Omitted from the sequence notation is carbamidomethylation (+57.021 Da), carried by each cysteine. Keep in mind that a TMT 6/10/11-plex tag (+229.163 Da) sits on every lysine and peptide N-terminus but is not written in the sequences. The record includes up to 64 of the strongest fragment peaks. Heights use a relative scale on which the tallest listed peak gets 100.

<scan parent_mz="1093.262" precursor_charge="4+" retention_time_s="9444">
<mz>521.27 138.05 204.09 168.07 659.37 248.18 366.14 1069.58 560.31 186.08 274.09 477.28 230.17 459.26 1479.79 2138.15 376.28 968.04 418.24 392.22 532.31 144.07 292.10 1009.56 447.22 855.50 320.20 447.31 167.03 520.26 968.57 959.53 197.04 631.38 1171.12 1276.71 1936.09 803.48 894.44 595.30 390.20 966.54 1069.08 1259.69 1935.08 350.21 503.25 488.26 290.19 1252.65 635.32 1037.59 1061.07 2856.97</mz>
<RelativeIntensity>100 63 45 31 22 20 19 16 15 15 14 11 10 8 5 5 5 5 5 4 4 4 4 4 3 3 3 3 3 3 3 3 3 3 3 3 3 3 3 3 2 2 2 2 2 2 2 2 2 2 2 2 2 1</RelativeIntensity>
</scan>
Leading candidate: CGLVPVLAENYNK, glycosylated (about 2434 Da of glycan, composition uncertain), taking the precursor as the M+1 isotope peak (confidence 90%)
Neutral mass: 4369.019 Da
Assigned peaks: 376.28: y1, 1276.71: y9, 390.20: b1, 447.22: b2, 560.31: b3, 659.37: b4, 855.50: b6, 1259.69: y9-NH3, 532.31: a3, 631.38: a4, 138.05: ox HexNAc fragment, 144.07: ox HexNAc fragment, 168.07: ox HexNAc-2H2O, 186.08: ox HexNAc-H2O, 204.09: ox HexNAc, 274.09: ox NeuAc-H2O, 292.10: ox NeuAc, 366.14: ox HexHexNAc, 968.04: Y0++, 1069.58: Y1++, 1171.12: Y2++, 1935.08: Y0, 2138.15: Y1, 230.17: cleaved tag, 1936.09: Y0 13C

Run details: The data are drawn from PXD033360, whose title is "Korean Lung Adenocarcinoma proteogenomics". Sample: Homo sapiens. The sample: material: lung tissue; clinical group: never-smoker lung adenocarcinoma without EGFR or ALK alteration; extract: tryptic peptides, high-pH reversed-phase fraction, global proteome; fraction: 2. Proteins were proteolysed with trypsin. Which instrument and fragmentation? Q Exactive and HCD.